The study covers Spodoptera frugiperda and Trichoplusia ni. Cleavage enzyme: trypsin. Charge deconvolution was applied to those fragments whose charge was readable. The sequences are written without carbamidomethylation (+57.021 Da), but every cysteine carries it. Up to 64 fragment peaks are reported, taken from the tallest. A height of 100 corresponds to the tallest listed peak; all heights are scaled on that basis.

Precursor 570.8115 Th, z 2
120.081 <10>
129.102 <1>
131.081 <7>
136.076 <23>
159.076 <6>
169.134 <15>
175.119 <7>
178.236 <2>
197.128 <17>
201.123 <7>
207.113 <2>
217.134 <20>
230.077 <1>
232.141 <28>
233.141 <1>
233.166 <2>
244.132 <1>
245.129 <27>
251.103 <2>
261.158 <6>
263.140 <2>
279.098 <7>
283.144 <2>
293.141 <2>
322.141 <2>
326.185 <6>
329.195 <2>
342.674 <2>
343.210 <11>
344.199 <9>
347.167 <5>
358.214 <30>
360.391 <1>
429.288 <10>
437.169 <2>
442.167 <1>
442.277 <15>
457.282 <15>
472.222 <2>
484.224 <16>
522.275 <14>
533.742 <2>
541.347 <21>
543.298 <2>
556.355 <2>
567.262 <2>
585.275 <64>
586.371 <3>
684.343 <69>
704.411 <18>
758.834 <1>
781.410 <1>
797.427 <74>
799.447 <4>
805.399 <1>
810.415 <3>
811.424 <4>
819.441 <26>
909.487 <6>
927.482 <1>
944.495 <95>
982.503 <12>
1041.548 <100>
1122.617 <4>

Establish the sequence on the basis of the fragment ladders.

The 2+ precursor ion, m/z 570.8115, has neutral mass 1139.608 Da.

Take water plus a proton (19.018) as the start and read the y series from the C-terminus:
y1 175.119: +156.101 = R
y2 232.141: +57.022 = G
y3 347.167: +115.026 = D
y4 484.224: +137.057 = H
y5 585.275: +101.051 = T
y6 684.343: +99.068 = V
y7 797.427: +113.084 = L/I
y8 944.495: +147.068 = F
y9 1041.548: +97.053 = P
Mass difference, last y ion to MH+: 99.07 = V

The b-ion series, read from the N-terminus, with a start of 1.007 (one proton):
b2 197.128: +196.121 = tentatively P + V, order unknown
b3 344.199: +147.071 = F
b4 457.282: +113.083 = L/I
b5 556.355: +99.073 = V
b ion 909.487: +353.132 = a stretch that the mass alone does not identify
Between the last b ion and the whole peptide (MH+ - H2O): 213.12 = tentatively G + R, or N + V, order unknown

Sequence matched: VPFLVTHDGR (theoretical mass 1139.609 Da). The mass differences alone cannot distinguish L from I.

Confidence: almost certain
Fragment matches: {"y9": 1041.548, "y8": 944.495, "y7": 797.427, "y6": 684.343, "y5": 585.275, "PFL internal": 358.214, "y2": 232.141, "PF internal": 245.129, "PF-CO internal": 217.134, "b2": 197.128, "y4": 484.224, "b4": 457.282, "a2": 169.134, "immonium F": 120.081, "a4": 429.288, "b3": 344.199, "y1": 175.119, "VT internal": 201.123, "FL internal": 261.158, "b8": 909.487, "b3-H2O": 326.185, "y3": 347.167, "FL-CO internal": 233.166, "y6^2+": 342.674, "y5^2+": 293.141, "b5": 556.355, "y5-H2O": 567.262}